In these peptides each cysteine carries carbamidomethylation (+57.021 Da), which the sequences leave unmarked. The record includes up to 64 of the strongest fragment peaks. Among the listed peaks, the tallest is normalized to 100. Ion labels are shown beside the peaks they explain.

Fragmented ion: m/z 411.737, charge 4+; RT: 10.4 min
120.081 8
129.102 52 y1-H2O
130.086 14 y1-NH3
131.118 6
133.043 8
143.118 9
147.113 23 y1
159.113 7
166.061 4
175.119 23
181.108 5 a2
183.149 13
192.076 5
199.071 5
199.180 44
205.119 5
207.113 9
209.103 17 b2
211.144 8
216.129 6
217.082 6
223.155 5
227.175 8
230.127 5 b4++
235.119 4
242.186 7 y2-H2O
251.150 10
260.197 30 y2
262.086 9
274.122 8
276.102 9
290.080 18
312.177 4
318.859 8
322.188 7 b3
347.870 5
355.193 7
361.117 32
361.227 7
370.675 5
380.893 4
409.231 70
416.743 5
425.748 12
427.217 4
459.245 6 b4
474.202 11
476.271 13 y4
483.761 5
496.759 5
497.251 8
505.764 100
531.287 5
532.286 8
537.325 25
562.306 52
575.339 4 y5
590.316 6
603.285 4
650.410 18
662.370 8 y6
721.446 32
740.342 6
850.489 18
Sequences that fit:
1. AHLHANKPLSVTDLK [90%]
Mods: none | Matched intensity: 21% | Bonds covered: 8 of 14 | Protein match: NACHT, LRR and PYD domains-containing protein 7 (NLRP7, Q8WX94) | Taxon: Homo sapiens | Neutral mass: 1642.919 Da | Order taken from the database: A1-H2, A5-L9, T12-D13

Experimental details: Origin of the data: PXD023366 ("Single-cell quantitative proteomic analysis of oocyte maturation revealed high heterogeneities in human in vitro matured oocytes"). Sample source (organism): Homo sapiens. Conditions of this sample: material: oocyte (single cell); time: germinal vesicle stage; treatment: none (immature). For digestion, trypsin was used. Note that the data were acquired on Q Exactive HF with HCD fragmentation.